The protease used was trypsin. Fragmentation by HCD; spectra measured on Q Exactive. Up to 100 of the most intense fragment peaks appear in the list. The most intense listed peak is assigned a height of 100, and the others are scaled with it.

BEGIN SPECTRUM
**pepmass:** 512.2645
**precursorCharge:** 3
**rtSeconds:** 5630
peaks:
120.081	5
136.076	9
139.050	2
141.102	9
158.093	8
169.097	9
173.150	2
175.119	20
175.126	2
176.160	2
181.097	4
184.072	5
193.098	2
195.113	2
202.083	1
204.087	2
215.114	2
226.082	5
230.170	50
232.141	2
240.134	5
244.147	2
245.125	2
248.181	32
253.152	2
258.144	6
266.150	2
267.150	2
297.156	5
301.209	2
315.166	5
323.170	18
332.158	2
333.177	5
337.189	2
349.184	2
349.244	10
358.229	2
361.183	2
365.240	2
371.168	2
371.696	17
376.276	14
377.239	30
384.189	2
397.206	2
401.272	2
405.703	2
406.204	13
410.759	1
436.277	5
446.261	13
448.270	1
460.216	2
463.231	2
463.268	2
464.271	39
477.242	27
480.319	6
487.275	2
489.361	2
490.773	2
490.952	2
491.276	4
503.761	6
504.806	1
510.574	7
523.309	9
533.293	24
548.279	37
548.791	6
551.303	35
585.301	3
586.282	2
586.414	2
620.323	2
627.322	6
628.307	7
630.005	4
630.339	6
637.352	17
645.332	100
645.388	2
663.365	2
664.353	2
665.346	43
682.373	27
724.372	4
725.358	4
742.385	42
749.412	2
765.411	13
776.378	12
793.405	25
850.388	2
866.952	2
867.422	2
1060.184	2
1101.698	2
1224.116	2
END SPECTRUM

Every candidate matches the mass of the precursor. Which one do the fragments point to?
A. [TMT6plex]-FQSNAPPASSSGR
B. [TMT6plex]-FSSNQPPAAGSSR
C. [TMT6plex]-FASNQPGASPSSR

Option: B; peptide: [TMT6plex]-FSSNQPPAAGSSR.

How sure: 99%
Fragment annotation: {"imm. F": 120.08, "int PA-CO": 141.10, "y1-NH3": 158.09, "int PA": 169.10, "y1": 175.12, "int SN-H2O": 184.07, "int PP": 195.11, "int SN": 202.08, "whole tag": 230.17, "int PAA": 240.13, "y2-NH3": 245.13, "int PPA": 266.15, "int PAAG": 297.16, "y7^2": 323.17, "y3-NH3": 332.16, "int PPAA": 337.19, "y3": 349.18, "a1": 349.24, "y8^2": 371.70, "b1": 377.24, "int PAAGS": 384.19, "y4": 406.20, "a2": 436.28, "b2-H2O": 446.26, "y5-NH3": 460.22, "b2": 464.27, "y5": 477.24, "a3": 523.31, "b3-H2O": 533.29, "y6": 548.28, "b3": 551.30, "y7-H2O": 627.32, "y7-NH3": 628.31, "a4": 637.35, "y7": 645.33, "b4": 665.35, "y8-H2O": 724.37, "y8-NH3": 725.36, "y8": 742.39, "a5": 765.41, "b5-NH3": 776.38, "b5": 793.41}